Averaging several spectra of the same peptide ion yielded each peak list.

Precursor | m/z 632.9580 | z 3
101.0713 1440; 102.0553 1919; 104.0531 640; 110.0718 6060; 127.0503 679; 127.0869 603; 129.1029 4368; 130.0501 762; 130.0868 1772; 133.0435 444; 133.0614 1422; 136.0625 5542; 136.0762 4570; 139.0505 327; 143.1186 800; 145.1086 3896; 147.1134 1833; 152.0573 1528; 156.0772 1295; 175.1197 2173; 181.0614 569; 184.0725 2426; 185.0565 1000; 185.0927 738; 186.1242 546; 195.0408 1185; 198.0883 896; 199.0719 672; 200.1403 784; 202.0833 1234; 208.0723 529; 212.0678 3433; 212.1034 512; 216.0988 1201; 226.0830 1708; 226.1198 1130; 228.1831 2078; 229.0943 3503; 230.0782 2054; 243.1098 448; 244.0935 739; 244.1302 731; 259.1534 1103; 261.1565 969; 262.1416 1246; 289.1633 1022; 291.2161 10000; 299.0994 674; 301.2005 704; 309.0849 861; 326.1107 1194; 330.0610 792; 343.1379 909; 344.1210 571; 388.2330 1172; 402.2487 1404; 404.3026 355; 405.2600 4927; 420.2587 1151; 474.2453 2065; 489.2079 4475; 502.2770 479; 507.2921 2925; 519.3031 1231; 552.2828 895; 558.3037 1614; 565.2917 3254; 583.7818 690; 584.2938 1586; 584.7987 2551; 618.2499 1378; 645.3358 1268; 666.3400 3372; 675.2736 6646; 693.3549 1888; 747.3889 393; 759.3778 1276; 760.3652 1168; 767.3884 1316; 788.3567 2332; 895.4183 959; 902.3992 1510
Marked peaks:
mz,ion
291.2161,y1 +K(itraq4)
405.2600,y2 +N
565.2917,y3 +C(cam)
666.3400,y4 +T
767.3884,y5 +T
489.2079,b3 +(itraq4)-DND
618.2499,b4 +E
675.2736,b5 +G
788.3567,b6 +I
902.3992,b7 +N
388.2330,y2-NH3
760.3652,a6
343.1379,internal-NNN
102.0553,immonium E
133.0435,immonium C(cam)
145.1086,intact tag
Peptide matches:
1. (itraq4)-DNDEGINNNTTC(cam)NK(itraq4) (0.99)
Elemental formula: C68[13C]6H121N23[15N]2O31S
Share of listed intensity explained: 34%
Bonds covered: 10 of 13

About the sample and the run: The sample under study is from Plasmodium falciparum. MS2 fragmentation method: HCD.